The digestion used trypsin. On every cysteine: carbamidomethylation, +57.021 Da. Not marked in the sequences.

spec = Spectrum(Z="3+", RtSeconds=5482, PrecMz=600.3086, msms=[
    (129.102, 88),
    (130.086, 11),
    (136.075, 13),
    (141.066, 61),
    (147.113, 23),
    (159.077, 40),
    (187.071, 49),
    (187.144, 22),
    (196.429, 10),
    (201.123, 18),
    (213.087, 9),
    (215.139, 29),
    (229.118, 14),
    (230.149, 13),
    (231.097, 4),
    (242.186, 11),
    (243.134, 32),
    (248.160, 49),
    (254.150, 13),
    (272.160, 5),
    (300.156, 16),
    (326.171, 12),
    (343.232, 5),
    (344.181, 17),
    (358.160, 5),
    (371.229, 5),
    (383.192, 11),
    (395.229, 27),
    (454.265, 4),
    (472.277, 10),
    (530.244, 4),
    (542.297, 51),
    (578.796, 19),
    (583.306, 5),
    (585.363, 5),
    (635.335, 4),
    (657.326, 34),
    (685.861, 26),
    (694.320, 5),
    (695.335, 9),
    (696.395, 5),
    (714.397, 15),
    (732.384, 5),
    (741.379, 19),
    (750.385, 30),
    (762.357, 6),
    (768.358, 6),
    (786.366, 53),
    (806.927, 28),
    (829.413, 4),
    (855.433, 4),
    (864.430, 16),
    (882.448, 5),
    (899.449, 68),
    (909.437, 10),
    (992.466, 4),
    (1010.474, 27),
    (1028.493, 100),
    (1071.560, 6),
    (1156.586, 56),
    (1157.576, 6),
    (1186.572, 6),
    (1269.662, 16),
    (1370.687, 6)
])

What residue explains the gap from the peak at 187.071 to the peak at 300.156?
Between the peaks lies a gap of 113.085, matching leucine or isoleucine (L/I), for which the residue mass is 113.084.

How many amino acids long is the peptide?
15 residues.

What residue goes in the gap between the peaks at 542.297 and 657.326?
The gap is 115.029, which matches aspartate (D), residue mass 115.027.

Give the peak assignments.
147.113 y1; 248.160 y2; 395.229 y3; 542.297 y4; 657.326 y5; 786.366 y6; 899.449 y7; 1028.493 y8; 1156.586 y9; 578.796 y9^2; 1269.662 y10; 635.335 y10^2; 685.861 y11^2; 750.385 y12^2; 806.927 y13^2; 187.071 b2; 300.156 b3; 530.244 b5; 129.102 y1-H2O; 130.086 y1-NH3; 230.149 y2-H2O; 768.358 y6-H2O; 1010.474 y8-H2O; 741.379 y12-H2O^2; 855.433 y14-H2O^2; 882.448 b8-H2O; 159.077 a2; 272.160 a3; 187.144 internal TL-CO; 201.123 internal DL-CO; 213.087 internal ET-H2O; 215.139 internal TL; 229.118 internal DL; 231.097 internal ET; 242.186 internal LK; 243.134 internal LE; 326.171 internal LET-H2O; 343.232 internal TLK; 344.181 internal LET; 358.160 internal DLE; 371.229 internal LKE; 472.277 internal ETLK

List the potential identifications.
ADLETLKEIEDFFTK (confidence 0.99)

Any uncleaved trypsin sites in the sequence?
Count: 1. Location: after K7.